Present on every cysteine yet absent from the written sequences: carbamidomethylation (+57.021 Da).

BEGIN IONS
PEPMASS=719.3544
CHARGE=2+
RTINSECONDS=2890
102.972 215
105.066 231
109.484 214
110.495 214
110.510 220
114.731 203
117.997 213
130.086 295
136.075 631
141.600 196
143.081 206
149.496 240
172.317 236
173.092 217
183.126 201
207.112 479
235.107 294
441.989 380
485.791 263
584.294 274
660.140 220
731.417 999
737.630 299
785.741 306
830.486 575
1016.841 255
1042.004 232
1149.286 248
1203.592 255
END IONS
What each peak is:
ion	m/z
y1-NH3	130.086
imm Y	136.075
a2	207.112
b2	235.107
y6	731.417
y7	830.486
y10	1203.592
Sequences that fit:
* YAEEDVPRSPFK, 90%
Calculated mass: 1436.6936 Da | Mass error: +0.5 ppm | Matched intensity: 40% | Cleavages seen: 3 of 11 | Observed mass: 1436.694 Da | Order taken from the database: Y1-A2, E3-D5, P7-K12

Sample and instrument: Taxonomy: Sparus aurata. Conditions of this sample: material: skin mucus; treatment: hypoxia. Protease for the digest: trypsin. Spectra were acquired on Q Exactive.